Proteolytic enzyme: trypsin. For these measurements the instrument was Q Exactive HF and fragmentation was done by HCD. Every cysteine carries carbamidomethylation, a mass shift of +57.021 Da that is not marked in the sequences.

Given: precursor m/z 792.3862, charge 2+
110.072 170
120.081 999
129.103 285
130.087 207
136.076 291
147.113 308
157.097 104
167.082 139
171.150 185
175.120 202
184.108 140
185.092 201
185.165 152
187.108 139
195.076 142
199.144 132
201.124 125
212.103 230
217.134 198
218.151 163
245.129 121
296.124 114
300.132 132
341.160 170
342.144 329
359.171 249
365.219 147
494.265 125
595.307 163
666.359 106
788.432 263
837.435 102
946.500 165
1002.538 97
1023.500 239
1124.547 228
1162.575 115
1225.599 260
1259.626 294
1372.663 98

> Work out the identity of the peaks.
147.113 y_1 +K; 218.151 y_2 +A; 365.219 y_3 +F; 494.265 y_4 +E; 595.307 y_5 +T; 837.435 y_7 +EL; 1023.500 y_9 +GE; 1124.547 y_10 +T; 1225.599 y_11 +T; 1372.663 y_12 +F; 212.103 b_2 +NP; 359.171 b_3 +F; 129.103 y_1-H2O; 130.087 y_1-NH3; 201.124 y_2-NH3; 195.076 b_2-NH3; 341.160 b_3-H2O; 342.144 b_3-NH3; 184.108 a_2; 217.134 internal-PF-CO; 245.129 internal-PF; 120.081 imm. F

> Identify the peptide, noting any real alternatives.
NPFTTGEELTEFAK
Confidence: 0.99
Alternatives: none found

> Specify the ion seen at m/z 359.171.
m/z: 359.171 | Ion: b_3 | Description: the first 3 residues (NPF), charge 1+